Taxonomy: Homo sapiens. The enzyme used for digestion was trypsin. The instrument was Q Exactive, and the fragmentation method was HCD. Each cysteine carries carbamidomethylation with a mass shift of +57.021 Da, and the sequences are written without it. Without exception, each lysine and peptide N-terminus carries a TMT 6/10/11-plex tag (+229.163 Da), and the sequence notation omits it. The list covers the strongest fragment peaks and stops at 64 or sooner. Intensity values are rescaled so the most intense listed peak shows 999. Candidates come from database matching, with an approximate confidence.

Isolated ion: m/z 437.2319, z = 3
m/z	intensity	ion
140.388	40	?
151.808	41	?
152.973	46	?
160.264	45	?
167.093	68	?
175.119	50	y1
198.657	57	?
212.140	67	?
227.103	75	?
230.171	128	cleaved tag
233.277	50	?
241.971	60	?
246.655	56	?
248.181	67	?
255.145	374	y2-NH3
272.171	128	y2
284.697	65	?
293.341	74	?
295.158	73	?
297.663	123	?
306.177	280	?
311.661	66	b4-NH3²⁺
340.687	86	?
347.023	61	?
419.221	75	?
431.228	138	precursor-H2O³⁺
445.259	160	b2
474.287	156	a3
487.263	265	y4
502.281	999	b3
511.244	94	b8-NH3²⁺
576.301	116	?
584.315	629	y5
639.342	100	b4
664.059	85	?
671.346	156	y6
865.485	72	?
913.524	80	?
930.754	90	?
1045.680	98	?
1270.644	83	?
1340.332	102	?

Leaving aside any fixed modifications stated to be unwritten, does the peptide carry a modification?
Modifications to report: none.

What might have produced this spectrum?
TNGHSPSQPR
Confidence: 99%

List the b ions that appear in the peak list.
b2, b3 and b4.

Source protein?
PALM2-AKAP2 fusion protein (PALM2AKAP2, Q9Y2D5), residues 362 to 371.